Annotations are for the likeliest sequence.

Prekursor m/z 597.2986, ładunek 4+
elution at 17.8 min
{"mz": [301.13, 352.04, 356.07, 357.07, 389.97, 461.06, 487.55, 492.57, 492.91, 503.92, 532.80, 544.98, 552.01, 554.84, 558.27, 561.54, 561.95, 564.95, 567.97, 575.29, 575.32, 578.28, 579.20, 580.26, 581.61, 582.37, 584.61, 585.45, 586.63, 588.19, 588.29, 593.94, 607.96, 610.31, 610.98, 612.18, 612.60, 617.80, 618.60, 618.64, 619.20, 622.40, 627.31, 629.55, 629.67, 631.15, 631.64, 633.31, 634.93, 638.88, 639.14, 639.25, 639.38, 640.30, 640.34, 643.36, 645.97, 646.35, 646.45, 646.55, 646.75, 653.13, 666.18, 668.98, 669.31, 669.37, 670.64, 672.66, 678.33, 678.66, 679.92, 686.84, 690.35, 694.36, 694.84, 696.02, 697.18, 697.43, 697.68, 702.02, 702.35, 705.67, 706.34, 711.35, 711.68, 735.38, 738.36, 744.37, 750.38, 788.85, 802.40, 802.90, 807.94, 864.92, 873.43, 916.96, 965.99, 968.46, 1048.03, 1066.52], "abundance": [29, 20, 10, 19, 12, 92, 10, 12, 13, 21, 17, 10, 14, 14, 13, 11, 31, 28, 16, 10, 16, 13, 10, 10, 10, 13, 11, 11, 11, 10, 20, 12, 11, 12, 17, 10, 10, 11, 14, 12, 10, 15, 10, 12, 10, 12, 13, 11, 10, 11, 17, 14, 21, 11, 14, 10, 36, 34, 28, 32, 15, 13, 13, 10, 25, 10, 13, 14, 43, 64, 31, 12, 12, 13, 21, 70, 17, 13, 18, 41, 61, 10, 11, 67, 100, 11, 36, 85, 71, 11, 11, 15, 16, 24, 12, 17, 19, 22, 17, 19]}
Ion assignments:
b19+++ iso1: 711.68
b20+++: 744.37
y20+++: 750.38
y19+++: 696.02
b19+++: 711.35
b18+++ iso1: 678.66
b18+++: 678.33
y13++: 738.36
b17+++: 645.97
b2: 301.13
b15+++: 564.95
b17++: 968.46
y12++: 694.84
b11-NH3++: 588.29
b19++: 1066.52
y14++ iso1: 802.90
b5: 558.27
y13+++ iso1: 492.91
y6: 694.36
y16+++: 610.31
y13+++: 492.57
b16+++: 607.96
y11-NH3++: 617.80
y14++: 802.40
Top candidate: HYGSLPQKSHGRTQDENPVVH 0.99
Formula: C102H156N34O33; Theoretical neutral mass: 2385.1574 Da; Precursor mass error: +3.3 ppm; Bonds covered: 12 of 20; Protein match: Myelin basic protein (MBP, P02686); Residues: 202-222; Stretches of unproven order: G3-L5, P6-Q7, H10-D15

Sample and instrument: The sample under study is from Homo sapiens. The peptides under study were measured in the absence of a protease digestion step. Tandem mass spectra were obtained on LTQ Orbitrap Elite.